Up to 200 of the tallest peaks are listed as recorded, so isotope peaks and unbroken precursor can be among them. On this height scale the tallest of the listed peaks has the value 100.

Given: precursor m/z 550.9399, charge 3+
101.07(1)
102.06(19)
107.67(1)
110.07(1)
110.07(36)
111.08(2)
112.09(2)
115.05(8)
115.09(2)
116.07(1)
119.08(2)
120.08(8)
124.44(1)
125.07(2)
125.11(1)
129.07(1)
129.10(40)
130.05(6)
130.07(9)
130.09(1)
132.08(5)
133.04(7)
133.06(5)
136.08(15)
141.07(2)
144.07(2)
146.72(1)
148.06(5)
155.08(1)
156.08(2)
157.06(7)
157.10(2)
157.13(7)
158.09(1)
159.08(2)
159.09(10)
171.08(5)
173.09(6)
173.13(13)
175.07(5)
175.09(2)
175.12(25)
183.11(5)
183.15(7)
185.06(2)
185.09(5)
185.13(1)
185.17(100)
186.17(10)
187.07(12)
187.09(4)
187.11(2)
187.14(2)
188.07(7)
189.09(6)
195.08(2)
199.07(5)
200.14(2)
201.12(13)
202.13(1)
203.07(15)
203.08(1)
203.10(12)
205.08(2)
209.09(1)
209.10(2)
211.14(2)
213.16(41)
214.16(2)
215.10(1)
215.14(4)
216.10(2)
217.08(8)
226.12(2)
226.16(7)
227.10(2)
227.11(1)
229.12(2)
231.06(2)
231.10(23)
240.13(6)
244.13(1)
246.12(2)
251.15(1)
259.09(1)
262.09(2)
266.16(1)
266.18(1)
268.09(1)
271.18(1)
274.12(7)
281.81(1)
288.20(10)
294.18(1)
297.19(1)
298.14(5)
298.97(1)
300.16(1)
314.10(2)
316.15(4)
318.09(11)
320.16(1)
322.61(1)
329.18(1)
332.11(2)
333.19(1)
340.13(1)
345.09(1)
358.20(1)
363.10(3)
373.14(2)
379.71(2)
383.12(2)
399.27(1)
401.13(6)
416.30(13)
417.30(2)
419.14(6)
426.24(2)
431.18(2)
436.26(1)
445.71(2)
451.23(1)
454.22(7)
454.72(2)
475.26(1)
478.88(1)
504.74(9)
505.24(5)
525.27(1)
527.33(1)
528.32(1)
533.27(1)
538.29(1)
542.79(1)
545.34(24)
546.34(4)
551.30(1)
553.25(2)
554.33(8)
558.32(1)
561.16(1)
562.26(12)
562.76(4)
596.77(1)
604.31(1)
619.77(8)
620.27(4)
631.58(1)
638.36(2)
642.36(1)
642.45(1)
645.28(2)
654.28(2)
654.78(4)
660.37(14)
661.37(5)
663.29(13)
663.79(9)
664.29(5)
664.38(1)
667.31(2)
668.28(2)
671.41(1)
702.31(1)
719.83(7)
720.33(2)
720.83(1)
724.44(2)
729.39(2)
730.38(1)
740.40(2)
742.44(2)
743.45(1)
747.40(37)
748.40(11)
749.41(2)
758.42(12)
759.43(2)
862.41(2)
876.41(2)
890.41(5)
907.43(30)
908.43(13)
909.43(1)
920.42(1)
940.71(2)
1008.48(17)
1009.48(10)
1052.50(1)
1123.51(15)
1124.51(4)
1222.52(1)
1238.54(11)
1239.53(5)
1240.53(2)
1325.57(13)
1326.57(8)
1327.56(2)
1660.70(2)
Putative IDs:
  IVLSDDTC[Carbamidomethyl]SDEKIR (0.99)
PTMs: carbamidomethylation on C8; Elemental formula: C67H115N19O27S; Calculated mass: 1649.7931 Da; Mass error: +2.9 ppm; Explained intensity: 61%; Bonds covered: 12 of 13; Protein: Transitional endoplasmic reticulum ATPase (VCP, P55072); Protein positions: 70-83; Organism: Homo sapiens; Observed mass: 1649.798 Da
What each peak is: 175.12 (y(1)) | 288.20 (y(2)) | 416.30 (y(3)) | 545.34 (y(4)) | 660.37 (y(5)) | 747.40 (y(6)) | 907.43 (y(7)) | 454.22 (y(7)^2+) | 1008.48 (y(8)) | 504.74 (y(8)^2+) | 1123.51 (y(9)) | 562.26 (y(9)^2+) | 1238.54 (y(10)) | 619.77 (y(10)^2+) | 1325.57 (y(11)) | 663.29 (y(11)^2+) | 719.83 (y(12)^2+) | 213.16 (b(2)) | 158.09 (y(1)-NH3) | 271.18 (y(2)-NH3) | 399.27 (y(3)-NH3) | 200.14 (y(3)-NH3^2+) | 527.33 (y(4)-H2O) | 528.32 (y(4)-NH3) | 642.36 (y(5)-H2O) | 729.39 (y(6)-H2O) | 890.41 (y(7)-NH3) | 445.71 (y(7)-NH3^2+) | 553.25 (y(9)-H2O^2+) | 654.28 (y(11)-H2O^2+) | 185.17 (a(2)) | 173.13 (LS-CO internal) | 175.07 (SD-CO internal) | 183.11 (LS-H2O internal) | 185.06 (SD-H2O internal) | 189.09 (DT-CO internal) | 199.07 (DT-H2O internal) | 201.12 (LS internal) | 203.07 (SD internal) | 217.08 (DT internal) | 231.06 (DD internal) | 262.09 (TC[Carbamidomethyl] internal) | 298.14 (LSD-H2O internal) | 314.10 (DDT-H2O internal) | 316.15 (LSD internal) | 318.09 (SDD internal) | 332.11 (DDT internal) | 345.09 (C[Carbamidomethyl]SD-H2O internal) | 363.10 (C[Carbamidomethyl]SD internal) | 419.14 (SDDT internal) | 431.18 (LSDD internal) | 102.06 (Imm-E) | 112.09 (Imm-R-NH3) | 133.04 (Imm-C(cam)) | 186.17 (a(2) 13C) | 202.13 (LS internal 13C) | 214.16 (b(2) 13C) | 417.30 (y(3) 13C) | 454.72 (y(7)^2+ 13C) | 505.24 (y(8)^2+ 13C) | 546.34 (y(4) 13C) | 562.76 (y(9)^2+ 13C) | 620.27 (y(10)^2+ 13C) | 661.37 (y(5) 13C) | 663.79 (y(11)^2+ 13C) | 664.29 (y(11)^2+ 13C2) | 720.33 (y(12)^2+ 13C) | 720.83 (y(12)^2+ 13C2) | 748.40 (y(6) 13C) | 749.41 (y(6) 13C2) | 908.43 (y(7) 13C) | 909.43 (y(7) 13C2) | 1009.48 (y(8) 13C) | 1124.51 (y(9) 13C) | 1326.57 (y(11) 13C)

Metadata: Sample from Homo sapiens. The study asks why the celiac disease associated HLA-DQ variants DQ2.5, DQ2.2 and DQ7.5 carry different disease risks by comparing the self-peptides they present. HLA-DQ molecules were affinity purified from nine EBV-transformed B-lymphoblastoid cell lines, three per DQ type, and the bound peptides were eluted. Each cell line had two biological experiments, each run in triplicate by LC-MS/MS, for label-free relative quantification and binding motif analysis. Conditions of this sample: strain: EBV-transformed B-lymphoblastoid cell line; material: cells; medium: RPMI with 10% fetal calf serum; extract: HLA-DQ bound peptides, anti-DQ affinity purification and acid elution; method: nano-LC C18, Q Exactive data-dependent acquisition, positive mode. Fragmentation was carried out by HCD.